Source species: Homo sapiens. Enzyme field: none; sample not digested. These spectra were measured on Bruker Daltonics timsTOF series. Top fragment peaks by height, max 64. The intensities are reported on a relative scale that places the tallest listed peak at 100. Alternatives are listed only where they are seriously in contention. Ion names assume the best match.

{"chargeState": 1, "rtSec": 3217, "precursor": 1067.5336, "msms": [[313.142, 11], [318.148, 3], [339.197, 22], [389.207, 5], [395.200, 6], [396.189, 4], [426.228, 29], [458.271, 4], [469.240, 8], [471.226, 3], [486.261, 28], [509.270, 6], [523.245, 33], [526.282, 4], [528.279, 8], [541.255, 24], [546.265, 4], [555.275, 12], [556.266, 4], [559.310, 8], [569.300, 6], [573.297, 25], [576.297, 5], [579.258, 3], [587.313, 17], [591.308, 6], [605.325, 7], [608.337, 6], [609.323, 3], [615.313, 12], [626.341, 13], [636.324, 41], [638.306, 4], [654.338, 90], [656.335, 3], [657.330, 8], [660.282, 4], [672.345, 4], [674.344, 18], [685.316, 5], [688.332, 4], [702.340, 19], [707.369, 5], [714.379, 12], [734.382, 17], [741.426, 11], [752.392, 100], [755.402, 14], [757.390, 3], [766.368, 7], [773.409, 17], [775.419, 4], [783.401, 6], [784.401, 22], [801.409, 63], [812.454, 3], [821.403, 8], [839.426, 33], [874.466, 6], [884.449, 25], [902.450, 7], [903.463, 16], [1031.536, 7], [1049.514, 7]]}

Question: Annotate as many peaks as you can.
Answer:
752.39	y6
654.34	b6
801.41	b7
636.32	b6-H2O
523.25	b5-H2O
839.43	y7
426.23	internal SPQL
486.26	internal PQLF
884.45	b8-H2O
541.26	b5
339.20	internal PQL
773.41	a7
587.31	internal PQLFT
734.38	y6-H2O
626.34	a6
313.14	internal SPQ
821.40	y7-H2O
1049.51	p-H2O
902.45	b8
874.47	a8
783.40	b7-H2O
509.27	y4-H2O
638.31	y5-NH3
396.19	y3-H2O

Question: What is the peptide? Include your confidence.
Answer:
1. EVSPQLFTF 99%

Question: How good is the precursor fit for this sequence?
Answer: Against the calculated m/z of 1067.5408, the error is -6.7 ppm.

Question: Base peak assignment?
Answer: Assignment for m/z 752.392: y6, i.e. the last 6 residues (PQLFTF), charge 1+.

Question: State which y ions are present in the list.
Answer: y6 and y7.

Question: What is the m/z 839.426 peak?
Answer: m/z 839.426 represents y7, namely the last 7 residues (SPQLFTF), charge 1+.